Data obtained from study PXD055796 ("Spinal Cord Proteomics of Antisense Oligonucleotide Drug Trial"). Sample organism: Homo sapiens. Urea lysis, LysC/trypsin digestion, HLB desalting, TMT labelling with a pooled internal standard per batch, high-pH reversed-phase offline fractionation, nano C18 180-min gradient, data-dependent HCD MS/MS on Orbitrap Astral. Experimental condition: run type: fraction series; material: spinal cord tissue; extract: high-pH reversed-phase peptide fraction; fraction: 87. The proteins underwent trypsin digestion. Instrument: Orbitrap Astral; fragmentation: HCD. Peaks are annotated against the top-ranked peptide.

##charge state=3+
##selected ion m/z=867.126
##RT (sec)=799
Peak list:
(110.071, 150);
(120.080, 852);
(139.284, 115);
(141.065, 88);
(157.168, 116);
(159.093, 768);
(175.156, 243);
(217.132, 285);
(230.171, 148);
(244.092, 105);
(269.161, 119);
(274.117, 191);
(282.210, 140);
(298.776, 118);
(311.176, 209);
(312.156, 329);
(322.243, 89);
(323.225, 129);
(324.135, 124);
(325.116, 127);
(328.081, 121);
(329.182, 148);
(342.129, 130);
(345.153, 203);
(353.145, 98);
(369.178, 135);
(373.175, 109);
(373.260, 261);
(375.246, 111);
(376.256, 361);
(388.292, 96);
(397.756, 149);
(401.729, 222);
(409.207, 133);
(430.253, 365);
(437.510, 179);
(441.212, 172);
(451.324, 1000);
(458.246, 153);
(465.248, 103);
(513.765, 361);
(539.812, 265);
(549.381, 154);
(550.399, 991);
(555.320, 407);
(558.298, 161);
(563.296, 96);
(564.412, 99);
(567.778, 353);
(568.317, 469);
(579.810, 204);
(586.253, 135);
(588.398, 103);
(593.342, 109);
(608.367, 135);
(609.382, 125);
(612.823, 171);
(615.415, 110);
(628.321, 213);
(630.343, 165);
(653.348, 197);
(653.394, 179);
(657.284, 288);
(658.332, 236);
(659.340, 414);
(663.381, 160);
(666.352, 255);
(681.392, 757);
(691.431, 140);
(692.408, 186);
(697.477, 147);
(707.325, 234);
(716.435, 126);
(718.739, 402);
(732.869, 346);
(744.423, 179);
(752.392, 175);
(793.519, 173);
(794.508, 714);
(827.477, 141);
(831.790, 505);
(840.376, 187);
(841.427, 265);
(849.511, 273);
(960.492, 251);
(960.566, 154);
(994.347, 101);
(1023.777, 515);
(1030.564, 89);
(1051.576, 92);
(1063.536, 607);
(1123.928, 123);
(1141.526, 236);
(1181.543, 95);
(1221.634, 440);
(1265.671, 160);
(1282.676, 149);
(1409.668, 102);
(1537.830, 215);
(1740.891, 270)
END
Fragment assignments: y1 +K[+304.2071] (451.324), y2 +V (550.399), y4 +PF (794.508), y4++ (397.756), y7++ +PED (568.317), b1 +[+304.2071]-A (376.256), b4 +FGT (681.392), b9 (1265.671), y10-NH3++ (752.392), b4-H2O (663.381), a4 (653.394), int PVD (312.156), int PED (342.129), int PEDPF (586.253), F immonium (120.080), W immonium (159.093)
Leading candidate: [+304.2071]-AFGTPVDSWQAPEDPFVK[+304.2071]
Confidence: 75%
Alternatives: something else (prob. 25%)